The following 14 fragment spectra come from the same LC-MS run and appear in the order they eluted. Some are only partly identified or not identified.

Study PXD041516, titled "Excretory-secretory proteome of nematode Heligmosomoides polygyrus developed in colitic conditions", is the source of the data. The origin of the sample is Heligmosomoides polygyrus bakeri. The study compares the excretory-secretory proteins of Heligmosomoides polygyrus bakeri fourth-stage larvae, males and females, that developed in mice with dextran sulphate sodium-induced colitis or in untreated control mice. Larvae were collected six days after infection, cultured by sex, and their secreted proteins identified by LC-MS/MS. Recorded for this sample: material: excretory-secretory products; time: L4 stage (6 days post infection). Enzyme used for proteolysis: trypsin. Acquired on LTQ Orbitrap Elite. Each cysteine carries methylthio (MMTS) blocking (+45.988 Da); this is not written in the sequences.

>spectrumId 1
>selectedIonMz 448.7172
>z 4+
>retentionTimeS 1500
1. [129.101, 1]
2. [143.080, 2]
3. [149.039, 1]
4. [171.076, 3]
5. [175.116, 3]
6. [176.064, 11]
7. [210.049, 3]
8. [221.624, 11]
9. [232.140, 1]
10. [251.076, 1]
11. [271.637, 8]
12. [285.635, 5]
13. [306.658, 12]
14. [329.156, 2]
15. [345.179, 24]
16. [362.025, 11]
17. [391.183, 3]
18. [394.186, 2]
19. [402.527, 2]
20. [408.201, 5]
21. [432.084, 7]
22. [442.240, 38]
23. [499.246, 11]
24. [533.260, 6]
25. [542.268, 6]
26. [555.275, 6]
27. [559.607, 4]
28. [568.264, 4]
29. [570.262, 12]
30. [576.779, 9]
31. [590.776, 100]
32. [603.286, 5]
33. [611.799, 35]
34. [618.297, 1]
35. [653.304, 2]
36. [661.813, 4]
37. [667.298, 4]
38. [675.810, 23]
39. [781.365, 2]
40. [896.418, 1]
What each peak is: none made
Match: no peptide assigned

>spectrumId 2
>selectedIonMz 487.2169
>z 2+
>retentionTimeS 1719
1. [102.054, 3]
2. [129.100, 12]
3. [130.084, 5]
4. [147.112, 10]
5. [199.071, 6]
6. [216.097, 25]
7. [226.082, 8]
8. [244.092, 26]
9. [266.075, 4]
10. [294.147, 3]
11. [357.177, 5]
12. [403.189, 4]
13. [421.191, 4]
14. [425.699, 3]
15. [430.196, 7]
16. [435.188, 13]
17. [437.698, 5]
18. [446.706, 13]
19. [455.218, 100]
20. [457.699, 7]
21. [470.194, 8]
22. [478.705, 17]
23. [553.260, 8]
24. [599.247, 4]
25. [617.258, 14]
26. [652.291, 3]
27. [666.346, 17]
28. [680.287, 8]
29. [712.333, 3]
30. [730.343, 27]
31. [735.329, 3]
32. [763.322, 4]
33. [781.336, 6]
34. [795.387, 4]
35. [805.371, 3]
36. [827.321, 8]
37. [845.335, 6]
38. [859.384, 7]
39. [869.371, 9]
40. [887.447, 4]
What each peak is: none made
Match: not identified

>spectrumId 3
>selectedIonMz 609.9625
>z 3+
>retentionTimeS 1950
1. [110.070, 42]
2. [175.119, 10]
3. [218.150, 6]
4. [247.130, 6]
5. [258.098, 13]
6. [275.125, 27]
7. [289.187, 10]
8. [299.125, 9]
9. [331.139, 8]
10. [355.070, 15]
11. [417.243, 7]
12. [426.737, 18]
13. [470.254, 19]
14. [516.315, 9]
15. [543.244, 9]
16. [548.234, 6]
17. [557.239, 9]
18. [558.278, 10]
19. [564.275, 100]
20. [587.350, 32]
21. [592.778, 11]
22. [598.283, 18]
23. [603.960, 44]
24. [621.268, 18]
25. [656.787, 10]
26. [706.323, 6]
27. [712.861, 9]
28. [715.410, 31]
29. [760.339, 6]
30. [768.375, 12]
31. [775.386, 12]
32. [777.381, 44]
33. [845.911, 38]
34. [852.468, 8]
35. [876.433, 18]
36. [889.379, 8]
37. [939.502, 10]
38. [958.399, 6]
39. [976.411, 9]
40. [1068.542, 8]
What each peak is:
175.119 → y1+ +R
417.243 → y3+ +LE
516.315 → y4+ +V
587.350 → y5+ +A
715.410 → y6+ +Q
852.468 → y7+ +H
426.737 → y7++
939.502 → y8+ +S
470.254 → y8++
1068.542 → y9+ +E
712.861 → y12++ +EQV
777.381 → y13++ +E
845.911 → y14++ +H
564.275 → y14+++
275.125 → b2+ +HH
331.139 → b5++ +EEQ
760.339 → b6+ +V
889.379 → b7+ +E
976.411 → b8+ +S
557.239 → b9++ +H
621.268 → b10++ +Q
656.787 → b11++ +A
706.323 → b12++ +V
768.375 → y13-H2O++
958.399 → b8-H2O+
548.234 → b9-H2O++
247.130 → a2+
603.960 → parent-H2O+++
110.070 → immonium H
Match: HHEEQVESHQAVLER
ID confidence: very high, 99%

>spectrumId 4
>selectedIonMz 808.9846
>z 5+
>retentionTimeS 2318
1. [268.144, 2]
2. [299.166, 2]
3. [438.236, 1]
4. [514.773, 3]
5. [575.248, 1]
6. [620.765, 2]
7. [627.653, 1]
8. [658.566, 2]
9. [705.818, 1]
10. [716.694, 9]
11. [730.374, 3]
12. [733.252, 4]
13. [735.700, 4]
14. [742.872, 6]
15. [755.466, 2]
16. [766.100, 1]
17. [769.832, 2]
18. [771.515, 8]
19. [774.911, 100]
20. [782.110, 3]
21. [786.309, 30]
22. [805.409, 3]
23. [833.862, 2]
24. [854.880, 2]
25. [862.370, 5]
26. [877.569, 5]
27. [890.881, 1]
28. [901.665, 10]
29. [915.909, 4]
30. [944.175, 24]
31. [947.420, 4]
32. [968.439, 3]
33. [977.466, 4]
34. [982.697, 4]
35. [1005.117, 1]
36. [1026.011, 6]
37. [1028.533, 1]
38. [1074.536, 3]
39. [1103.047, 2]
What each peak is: none made
Match: unidentified

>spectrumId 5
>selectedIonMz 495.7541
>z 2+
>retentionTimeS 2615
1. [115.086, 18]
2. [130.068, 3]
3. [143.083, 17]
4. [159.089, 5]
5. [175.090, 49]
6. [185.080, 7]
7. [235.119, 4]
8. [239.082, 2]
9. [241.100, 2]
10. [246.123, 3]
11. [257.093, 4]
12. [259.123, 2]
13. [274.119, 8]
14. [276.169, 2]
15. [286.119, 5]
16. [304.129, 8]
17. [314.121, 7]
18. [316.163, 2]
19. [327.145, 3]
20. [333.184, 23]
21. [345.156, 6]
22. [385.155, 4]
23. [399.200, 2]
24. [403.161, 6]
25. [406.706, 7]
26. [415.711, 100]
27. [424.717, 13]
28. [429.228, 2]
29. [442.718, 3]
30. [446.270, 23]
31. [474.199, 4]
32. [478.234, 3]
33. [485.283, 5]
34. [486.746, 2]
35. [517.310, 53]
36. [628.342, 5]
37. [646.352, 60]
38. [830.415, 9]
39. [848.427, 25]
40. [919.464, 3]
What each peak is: none made
Match: no confident match

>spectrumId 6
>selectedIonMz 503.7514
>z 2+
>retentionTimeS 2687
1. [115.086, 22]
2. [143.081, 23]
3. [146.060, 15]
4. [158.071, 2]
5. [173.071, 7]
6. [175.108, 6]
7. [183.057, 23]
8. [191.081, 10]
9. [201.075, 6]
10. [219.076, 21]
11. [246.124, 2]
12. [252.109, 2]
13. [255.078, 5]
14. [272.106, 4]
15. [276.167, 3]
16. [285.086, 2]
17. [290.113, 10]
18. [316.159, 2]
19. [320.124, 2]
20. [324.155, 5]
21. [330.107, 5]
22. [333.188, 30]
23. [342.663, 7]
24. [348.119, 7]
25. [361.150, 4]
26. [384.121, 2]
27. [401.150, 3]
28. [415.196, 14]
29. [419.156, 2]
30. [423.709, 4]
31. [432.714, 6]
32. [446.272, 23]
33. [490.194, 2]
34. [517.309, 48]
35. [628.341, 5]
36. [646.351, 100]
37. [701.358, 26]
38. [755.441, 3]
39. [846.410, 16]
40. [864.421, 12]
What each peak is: none made
Match: no peptide assigned

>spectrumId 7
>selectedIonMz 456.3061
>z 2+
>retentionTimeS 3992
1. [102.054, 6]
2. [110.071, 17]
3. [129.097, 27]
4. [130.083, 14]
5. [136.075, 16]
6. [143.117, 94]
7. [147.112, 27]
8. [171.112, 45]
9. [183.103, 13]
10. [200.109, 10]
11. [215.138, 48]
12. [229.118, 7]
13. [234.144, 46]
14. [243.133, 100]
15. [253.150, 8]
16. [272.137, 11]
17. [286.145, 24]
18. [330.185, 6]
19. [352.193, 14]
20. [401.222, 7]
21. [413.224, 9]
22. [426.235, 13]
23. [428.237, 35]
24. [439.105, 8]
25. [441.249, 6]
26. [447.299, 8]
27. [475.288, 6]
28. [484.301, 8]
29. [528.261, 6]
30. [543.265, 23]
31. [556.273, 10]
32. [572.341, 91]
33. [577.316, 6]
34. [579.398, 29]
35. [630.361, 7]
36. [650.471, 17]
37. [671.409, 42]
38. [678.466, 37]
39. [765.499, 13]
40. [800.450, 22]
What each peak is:
147.112 → y1+ +K
234.144 → y2+ +S
579.398 → b5+
678.466 → b6+ +V
765.499 → b7+ +S
650.471 → a6+
447.299 → parent-H2O++
Match: LRLPVVSK
ID confidence: low, 50%

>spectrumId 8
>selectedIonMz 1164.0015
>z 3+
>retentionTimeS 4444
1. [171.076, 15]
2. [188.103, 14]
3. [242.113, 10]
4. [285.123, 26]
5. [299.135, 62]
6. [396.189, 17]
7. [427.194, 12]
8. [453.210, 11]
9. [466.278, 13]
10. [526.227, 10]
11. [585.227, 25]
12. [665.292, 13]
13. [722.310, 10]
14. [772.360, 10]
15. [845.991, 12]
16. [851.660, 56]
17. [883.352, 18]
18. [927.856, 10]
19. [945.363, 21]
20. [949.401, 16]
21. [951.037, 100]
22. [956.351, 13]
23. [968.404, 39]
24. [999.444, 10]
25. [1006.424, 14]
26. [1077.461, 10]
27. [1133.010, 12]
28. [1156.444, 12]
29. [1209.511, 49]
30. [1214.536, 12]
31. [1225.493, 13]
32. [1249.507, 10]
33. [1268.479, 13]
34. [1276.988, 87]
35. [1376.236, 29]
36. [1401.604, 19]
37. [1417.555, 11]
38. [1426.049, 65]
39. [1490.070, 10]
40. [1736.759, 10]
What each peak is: none made
Match: no reliable match

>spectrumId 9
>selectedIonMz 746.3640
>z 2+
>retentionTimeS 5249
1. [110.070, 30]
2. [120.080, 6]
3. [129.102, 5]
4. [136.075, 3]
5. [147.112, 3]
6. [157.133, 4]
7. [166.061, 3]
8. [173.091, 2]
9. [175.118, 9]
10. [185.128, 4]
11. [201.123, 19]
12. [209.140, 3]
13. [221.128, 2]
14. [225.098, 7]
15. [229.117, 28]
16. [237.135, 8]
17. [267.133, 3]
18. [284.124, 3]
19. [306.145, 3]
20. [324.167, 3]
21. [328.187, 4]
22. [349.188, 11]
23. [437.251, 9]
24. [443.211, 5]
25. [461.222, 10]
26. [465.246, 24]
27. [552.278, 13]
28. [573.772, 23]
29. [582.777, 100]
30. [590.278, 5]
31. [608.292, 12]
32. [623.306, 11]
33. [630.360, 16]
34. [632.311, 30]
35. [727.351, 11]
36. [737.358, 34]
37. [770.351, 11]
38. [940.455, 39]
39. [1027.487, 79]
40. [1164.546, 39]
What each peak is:
175.118 → y1+ +R
770.351 → y6+
940.455 → y8+ +GL
1027.487 → y9+ +S
1164.546 → y10+ +H
582.777 → y10++
632.311 → y11++ +V
229.117 → b2+ +DI
328.187 → b3+ +V
465.246 → b4+ +H
552.278 → b5+ +S
461.222 → y4-NH3+
573.772 → y10-H2O++
201.123 → a2+
437.251 → a4+
737.358 → parent-H2O++
209.140 → internal-VH-CO
225.098 → internal-HS
237.135 → internal-VH
324.167 → internal-VHS
110.070 → immonium H
136.075 → immonium Y
Match: DIVHSGLEYTMAR
ID confidence: high, 95%

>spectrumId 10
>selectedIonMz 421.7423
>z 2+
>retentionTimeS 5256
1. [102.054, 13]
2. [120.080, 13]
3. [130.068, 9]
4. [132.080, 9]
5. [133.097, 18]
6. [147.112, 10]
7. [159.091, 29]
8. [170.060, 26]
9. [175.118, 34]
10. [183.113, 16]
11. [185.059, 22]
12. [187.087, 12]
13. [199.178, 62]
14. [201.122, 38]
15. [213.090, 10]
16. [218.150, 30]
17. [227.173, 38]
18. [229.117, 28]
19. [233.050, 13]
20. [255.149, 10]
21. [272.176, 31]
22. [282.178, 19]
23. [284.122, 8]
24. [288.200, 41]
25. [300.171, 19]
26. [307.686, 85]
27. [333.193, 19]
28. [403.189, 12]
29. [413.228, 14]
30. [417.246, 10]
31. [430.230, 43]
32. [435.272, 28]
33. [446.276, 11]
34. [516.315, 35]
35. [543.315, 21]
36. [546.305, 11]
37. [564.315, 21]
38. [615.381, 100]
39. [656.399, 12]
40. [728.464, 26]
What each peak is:
147.112 → y1+ +K
218.150 → y2+ +A
430.230 → y4+ +PD
543.315 → y5+ +I
656.399 → y6+ +L
300.171 → b2+ +WL
201.122 → y2-NH3+
272.176 → a2+
413.228 → parent-NH3++
284.122 → internal-PDA
159.091 → immonium W
Match: WLIPDAK
ID confidence: high, 85%

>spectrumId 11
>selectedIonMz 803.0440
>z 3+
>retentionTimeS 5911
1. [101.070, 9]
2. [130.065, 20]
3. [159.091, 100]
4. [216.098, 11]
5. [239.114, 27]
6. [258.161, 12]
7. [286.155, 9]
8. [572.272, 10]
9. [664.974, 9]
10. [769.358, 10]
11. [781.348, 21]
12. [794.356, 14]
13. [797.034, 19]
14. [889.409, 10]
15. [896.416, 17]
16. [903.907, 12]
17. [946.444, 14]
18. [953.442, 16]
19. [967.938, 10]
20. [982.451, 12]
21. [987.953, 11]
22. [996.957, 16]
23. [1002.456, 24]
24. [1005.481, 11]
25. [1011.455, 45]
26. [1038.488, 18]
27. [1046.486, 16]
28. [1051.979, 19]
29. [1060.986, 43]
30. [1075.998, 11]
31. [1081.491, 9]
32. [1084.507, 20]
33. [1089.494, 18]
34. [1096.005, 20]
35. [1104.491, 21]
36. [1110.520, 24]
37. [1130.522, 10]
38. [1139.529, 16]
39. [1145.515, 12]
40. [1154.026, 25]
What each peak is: none made
Match: no confident match

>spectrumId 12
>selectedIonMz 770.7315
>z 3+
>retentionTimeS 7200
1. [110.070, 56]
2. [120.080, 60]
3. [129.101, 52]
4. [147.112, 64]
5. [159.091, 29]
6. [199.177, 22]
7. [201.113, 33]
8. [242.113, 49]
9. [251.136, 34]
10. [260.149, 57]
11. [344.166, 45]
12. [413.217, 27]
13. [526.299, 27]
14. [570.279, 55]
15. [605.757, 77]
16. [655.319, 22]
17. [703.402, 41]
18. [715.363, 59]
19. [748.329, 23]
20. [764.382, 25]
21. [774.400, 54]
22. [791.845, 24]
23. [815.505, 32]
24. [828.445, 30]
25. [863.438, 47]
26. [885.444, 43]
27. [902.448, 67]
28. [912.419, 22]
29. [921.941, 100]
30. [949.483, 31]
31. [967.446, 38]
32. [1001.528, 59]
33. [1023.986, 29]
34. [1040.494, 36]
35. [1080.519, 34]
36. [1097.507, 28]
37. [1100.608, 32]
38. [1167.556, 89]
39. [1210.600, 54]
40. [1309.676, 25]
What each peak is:
147.112 → y1+ +K
774.400 → y7+
902.448 → y8+ +Q
1001.528 → y9+ +V
1100.608 → y10+ +V
764.382 → b7+
863.438 → b8+ +V
570.279 → b10++ +FE
1210.600 → b11+ +A
1309.676 → b12+ +V
655.319 → b12++
885.444 → y8-NH3+
715.363 → y13-H2O++
1040.494 → y19-H2O++
110.070 → immonium H
120.080 → immonium F
Match: VLHNNGEVFEAVVQAAQLDEK
ID confidence: high, 90%

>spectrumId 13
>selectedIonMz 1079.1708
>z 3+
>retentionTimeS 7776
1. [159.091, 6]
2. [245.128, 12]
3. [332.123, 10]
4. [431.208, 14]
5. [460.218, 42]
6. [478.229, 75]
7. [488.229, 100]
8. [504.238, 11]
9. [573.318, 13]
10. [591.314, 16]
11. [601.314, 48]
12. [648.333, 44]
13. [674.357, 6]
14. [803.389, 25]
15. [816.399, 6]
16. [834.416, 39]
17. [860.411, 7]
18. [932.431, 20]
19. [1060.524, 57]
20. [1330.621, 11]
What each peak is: none made
Match: no peptide assigned

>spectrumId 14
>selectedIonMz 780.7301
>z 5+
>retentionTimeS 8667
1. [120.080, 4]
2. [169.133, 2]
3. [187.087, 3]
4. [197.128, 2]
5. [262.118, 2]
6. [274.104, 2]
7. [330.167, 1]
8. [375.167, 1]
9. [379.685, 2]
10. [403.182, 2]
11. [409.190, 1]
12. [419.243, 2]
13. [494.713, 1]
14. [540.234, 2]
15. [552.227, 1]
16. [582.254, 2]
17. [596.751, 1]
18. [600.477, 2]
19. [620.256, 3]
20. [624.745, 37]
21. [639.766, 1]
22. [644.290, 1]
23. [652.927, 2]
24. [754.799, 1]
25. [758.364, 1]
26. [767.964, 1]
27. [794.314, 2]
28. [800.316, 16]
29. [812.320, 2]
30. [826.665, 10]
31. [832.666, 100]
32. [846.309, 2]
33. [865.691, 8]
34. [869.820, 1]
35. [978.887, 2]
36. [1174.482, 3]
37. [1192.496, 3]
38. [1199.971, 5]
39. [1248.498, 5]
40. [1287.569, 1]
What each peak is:
419.243 → y3+ +LMR
758.364 → y6+ +SHD
379.685 → y6++
494.713 → y8++ +DD
552.227 → y9++ +D
846.309 → y14++
978.887 → y16++ +HK
652.927 → y16+++
767.964 → y19+++ +TED
1199.971 → y20++ +P
800.316 → y20+++
1248.498 → y21++ +P
832.666 → y21+++
865.691 → y22+++ +V
274.104 → b3+ +ADS
1192.496 → b10+
812.320 → b7-NH3+
1174.482 → b10-H2O+
1287.569 → b11-H2O+
169.133 → internal-VP-CO
197.128 → internal-VP
262.118 → internal-FN
330.167 → internal-DTI
409.190 → internal-FFN
540.234 → internal-PPTED
120.080 → immonium F
Match: ADSFFNFFDTIVPPTEDHKNEDDDDDDSHDLMR
ID confidence: high, 90%